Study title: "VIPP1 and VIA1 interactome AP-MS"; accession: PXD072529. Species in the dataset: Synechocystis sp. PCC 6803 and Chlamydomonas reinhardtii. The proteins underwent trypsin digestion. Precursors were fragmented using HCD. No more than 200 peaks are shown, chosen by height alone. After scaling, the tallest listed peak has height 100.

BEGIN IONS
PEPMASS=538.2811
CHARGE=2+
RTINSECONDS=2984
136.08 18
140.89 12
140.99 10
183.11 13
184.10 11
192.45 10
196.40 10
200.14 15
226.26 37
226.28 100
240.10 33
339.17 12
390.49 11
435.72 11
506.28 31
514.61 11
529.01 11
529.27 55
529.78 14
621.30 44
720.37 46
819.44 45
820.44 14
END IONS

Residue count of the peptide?
The peptide is 9 residues long.

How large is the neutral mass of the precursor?
Mass (neutral) 1074.548 Da, computed as (m/z − 1.00728) × 2.

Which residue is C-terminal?
Arginine, R.

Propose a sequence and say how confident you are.
1. QQVVDMVTR: very high, 99%

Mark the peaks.
529.27,precursor-H2O++
720.37,y6
819.44,y7
621.30,y5
240.10,b2-NH3
506.28,y4
820.44,y7 13C
529.78,precursor-H2O++ 13C
339.17,b3-NH3

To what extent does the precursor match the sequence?
Calc. m/z 538.2819, error -1.4 ppm.

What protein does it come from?
Chlorophyll a-b binding protein, chloroplastic (CHLRE_10g454734v5, A0A2K3DBG0, Chlamydomonas reinhardtii), residues 178 to 186.